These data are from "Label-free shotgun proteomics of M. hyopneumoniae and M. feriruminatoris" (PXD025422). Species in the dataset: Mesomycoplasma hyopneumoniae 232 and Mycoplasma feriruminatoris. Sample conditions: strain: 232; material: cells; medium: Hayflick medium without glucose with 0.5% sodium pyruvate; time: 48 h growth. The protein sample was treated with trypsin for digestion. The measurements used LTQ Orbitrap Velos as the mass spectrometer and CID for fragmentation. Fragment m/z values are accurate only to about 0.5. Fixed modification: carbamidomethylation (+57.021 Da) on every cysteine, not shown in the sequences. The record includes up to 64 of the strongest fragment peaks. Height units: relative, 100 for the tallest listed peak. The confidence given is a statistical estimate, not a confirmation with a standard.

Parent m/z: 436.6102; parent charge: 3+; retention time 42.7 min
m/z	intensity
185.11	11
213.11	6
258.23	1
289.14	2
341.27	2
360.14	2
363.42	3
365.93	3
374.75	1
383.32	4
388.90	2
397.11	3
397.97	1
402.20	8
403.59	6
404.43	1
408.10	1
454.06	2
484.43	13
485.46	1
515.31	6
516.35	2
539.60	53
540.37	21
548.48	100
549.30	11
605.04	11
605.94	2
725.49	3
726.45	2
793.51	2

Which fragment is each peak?
m/z 185.11: a2
m/z 213.11: b2
m/z 363.42: y6^2+
m/z 365.93: y9^3+
m/z 397.11: b7^2+
m/z 402.20: y3
m/z 403.59: y10^3+
m/z 454.06: b8^2+
m/z 484.43: y8^2+
m/z 515.31: y4
m/z 516.35: y4 isotope
m/z 548.48: y9^2+
m/z 605.04: y10^2+
m/z 725.49: y6
m/z 726.45: y6 isotope
m/z 793.51: b7

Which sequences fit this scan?
* VIQNKPIILNR (0.99)

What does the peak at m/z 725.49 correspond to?
mz=725.49; ion=y6; description=the last 6 residues (PIILNR), charge 1+

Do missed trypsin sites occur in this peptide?
None present.

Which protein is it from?
DNA-directed RNA polymerase subunit beta' (rpoC, Q5ZZS2, Mesomycoplasma hyopneumoniae), residues 498 to 508.

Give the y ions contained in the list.
y3, y4, y6, y8, y9 and y10.